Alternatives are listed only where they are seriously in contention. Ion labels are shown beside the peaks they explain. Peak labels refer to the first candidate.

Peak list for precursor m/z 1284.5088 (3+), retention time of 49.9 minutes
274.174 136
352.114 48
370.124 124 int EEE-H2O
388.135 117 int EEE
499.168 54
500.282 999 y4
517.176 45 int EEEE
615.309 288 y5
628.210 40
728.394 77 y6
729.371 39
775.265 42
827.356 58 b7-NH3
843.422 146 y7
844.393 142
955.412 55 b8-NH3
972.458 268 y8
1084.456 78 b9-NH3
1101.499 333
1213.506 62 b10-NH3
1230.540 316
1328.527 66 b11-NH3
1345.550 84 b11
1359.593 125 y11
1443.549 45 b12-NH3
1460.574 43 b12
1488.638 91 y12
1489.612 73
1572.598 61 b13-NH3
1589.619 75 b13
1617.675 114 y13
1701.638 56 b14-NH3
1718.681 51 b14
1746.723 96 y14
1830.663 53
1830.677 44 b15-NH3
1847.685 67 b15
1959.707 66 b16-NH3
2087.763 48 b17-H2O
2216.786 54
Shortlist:
  QDDTRLDQEEDDEEEEEEEEEEEEDIDPEVR [99%]
Modifications: none | Molecular formula: C151H227N39O79 | Theoretical neutral mass: 3850.4944 Da | Mass error: +2.6 ppm | Intensity explained: 72% | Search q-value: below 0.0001 | Protein: SH3 domain-containing protein (SMACR_07376, A0A8S8ZRZ9) | Protein positions: 414-444 | Species: Sordaria macrospora | Precursor neutral mass: 3850.505 Da

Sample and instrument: Taxon: Sordaria macrospora. Conditions of this sample: strain: R19027 (wild type); genotype: wild type; genome: PRJNA391581; material: mycelium; time: 7 days; medium: BMM liquid medium; method: trypsin digestion, pH 8. Protein cleavage by trypsin.